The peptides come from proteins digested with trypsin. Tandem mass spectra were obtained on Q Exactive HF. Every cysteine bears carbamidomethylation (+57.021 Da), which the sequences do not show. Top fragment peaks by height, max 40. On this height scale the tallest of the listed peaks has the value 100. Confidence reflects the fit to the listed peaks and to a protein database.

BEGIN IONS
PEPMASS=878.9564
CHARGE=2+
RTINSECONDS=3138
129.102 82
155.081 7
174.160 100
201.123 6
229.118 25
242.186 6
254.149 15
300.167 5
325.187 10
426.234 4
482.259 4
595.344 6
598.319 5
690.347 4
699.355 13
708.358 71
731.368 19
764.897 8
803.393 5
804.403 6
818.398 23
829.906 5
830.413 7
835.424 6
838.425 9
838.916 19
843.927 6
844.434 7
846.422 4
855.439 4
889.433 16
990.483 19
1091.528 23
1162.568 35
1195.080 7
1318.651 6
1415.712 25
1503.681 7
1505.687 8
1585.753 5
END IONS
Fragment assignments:
* 731.368 = y7+
* 818.398 = y8+ +S
* 889.433 = y9+ +A
* 990.483 = y10+ +T
* 1091.528 = y11+ +T
* 1162.568 = y12+ +A
* 1318.651 = y14+ +GV
* 1415.712 = y15+ +P
* 708.358 = y15++
* 764.897 = y16++ +I
* 229.118 = b2+ +VE
* 595.344 = b6+
* 699.355 = y15-H2O++
* 201.123 = a2+
* 155.081 = int(PG)
* 254.149 = int(PGV)
* 325.187 = int(PGVA)
* 426.234 = int(PGVAT)
Leading candidate: VEIPGVATTASPSSEVGR [almost certain, 99%]
Formula: C74H125N21O28
Monoisotopic mass: 1755.9003 Da
Precursor error: -1.2 ppm
Order taken from the database: V1-E2, G5-V6, P12-R18